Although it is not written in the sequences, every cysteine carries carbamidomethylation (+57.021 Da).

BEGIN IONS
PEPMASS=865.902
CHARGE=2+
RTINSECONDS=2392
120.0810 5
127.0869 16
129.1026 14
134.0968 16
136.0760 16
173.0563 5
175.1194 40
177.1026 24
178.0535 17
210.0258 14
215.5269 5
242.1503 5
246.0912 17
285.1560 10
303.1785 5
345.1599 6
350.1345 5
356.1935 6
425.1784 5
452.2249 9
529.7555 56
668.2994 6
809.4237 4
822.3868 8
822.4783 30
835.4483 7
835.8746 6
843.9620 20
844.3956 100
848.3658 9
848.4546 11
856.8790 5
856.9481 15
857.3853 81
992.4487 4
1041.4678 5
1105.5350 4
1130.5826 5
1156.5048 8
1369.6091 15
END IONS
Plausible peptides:
* [Carbamyl]-AMVGGVDFSRSEYNR (0.40)
Peaks accounted for: immonium F = 120.0810, immonium Y = 136.0760, y1 = 175.1194, b2 = 246.0912, b3 = 345.1599, DFS internal = 350.1345, y3 = 452.2249, y8++ = 529.7555, y5 = 668.2994, precursor-NH3++ = 857.3853, y8-NH3 = 1041.4678, y9-NH3 = 1156.5048, y12-NH3 = 1369.6091

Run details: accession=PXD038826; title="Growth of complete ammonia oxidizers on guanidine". Taxon: Candidatus Nitrospira inopinata. Cleavage enzyme: trypsin. How were the spectra acquired? On Q Exactive HF, using HCD.